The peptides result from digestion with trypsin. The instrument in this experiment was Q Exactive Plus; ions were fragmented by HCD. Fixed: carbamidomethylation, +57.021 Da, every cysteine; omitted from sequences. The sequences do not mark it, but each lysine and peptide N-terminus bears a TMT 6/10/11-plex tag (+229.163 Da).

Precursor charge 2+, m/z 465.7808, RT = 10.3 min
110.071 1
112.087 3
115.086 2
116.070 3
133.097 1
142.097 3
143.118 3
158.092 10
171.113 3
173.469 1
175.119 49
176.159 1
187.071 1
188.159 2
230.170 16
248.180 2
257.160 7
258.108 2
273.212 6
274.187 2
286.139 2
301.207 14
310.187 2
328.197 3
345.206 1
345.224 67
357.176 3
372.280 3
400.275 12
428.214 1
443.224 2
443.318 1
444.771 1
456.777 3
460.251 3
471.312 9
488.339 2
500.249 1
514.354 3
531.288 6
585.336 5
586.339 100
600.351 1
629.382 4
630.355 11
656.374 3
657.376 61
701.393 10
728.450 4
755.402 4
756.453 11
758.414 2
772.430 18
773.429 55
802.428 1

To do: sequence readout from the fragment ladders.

The 2+ precursor ion, m/z 465.7808, has neutral mass 929.547 Da.

Reading from the C-terminal end, the y series starts at water plus a proton (19.018):
y1 175.119: +156.101 = R
y2 274.187: +99.068 = V
y3 345.224: +71.037 = A
y4 460.251: +115.027 = D
y5 531.288: +71.037 = A
y6 630.355: +99.067 = V
Subtract the last y ion from the whole peptide (MH+): 300.20 = A with the terminal +229.16

The b series is read from the N-terminus and starts from a proton (1.007):
b1 301.207: +300.200 = A with the terminal +229.16
b2 400.275: +99.068 = V
b3 471.312: +71.037 = A
b4 586.339: +115.027 = D
b5 657.376: +71.037 = A
MH+ - H2O - last b ion: 255.17 = perhaps R + V (order unknown)

The matched sequence, AVADAVR, has a theoretical mass of 929.550 Da.

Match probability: 99%
Peak annotations: 586.339 [b_4]; 345.224 [y_3]; 657.376 [b_5]; 175.119 [y_1]; 230.170 [cleaved tag]; 301.207 [b_1]; 400.275 [b_2]; 630.355 [y_6]; 158.092 [y_1-NH3]; 471.312 [b_3]; 257.160 [y_2-NH3]; 531.288 [y_5]; 273.212 [a_1]; 629.382 [a_5]; 372.280 [a_2]; 328.197 [y_3-NH3]; 171.113 [int(VA)]; 456.777 [prec-H2O²⁺]; 112.087 [imm(R-NH3)]; 143.118 [int(VA-CO)]; 460.251 [y_4]; 357.176 [int(VADA)]; 274.187 [y_2]; 443.224 [y_4-NH3]; 286.139 [int(VAD)]; 258.108 [int(ADA)]; 187.071 [int(AD)]; 443.318 [a_3]